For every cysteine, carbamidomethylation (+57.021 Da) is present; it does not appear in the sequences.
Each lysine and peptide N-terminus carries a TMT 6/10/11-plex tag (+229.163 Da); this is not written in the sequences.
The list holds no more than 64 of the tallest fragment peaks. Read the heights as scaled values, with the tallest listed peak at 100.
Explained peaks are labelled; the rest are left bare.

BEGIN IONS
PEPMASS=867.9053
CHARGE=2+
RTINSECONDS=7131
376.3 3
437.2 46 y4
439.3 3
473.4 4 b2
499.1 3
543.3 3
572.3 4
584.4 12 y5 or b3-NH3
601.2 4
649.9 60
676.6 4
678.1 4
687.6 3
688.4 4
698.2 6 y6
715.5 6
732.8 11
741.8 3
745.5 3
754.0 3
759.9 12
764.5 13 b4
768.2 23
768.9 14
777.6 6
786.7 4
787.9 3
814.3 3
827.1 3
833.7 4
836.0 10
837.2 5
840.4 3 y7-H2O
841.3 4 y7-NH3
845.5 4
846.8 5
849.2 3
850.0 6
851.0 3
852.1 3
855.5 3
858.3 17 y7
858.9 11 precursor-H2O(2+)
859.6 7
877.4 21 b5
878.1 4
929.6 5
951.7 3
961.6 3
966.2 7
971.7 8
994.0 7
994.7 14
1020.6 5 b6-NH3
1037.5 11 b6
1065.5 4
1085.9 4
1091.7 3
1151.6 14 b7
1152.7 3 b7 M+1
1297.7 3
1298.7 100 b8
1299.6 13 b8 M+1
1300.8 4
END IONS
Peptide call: NEQYICNFPSAY
Confidence: very high
Alternative assignments: none close
Chemical formula: C75[13C]4H112N17[15N]O24S
Calculated monoisotopic mass: 1733.7922 Da
Precursor error: +2.2 ppm
Explained intensity: 48%
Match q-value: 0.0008
From protein: Oxysterol-binding protein-related protein 8 (PAPYR_5827, A0ABQ8UJ28)
Position in protein: 231-242
Termini: one end was not made by the enzyme
Stretches of unproven order: N1-E2, Q3-Y4, P9-Y12

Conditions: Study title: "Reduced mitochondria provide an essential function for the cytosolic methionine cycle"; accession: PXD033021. Organism: Paratrimastix pyriformis. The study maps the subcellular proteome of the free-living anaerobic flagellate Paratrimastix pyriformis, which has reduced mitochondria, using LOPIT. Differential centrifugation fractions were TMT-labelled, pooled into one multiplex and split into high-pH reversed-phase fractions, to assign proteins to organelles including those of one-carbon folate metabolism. Conditions of this sample: material: cells; tmt channels: differential centrifugation subcellular fractions (LOPIT). Peptides were produced with trypsin as the protease. Data were collected with CID fragmentation on Orbitrap Fusion. Fragment masses are of low resolution, good to about 0.5 m/z.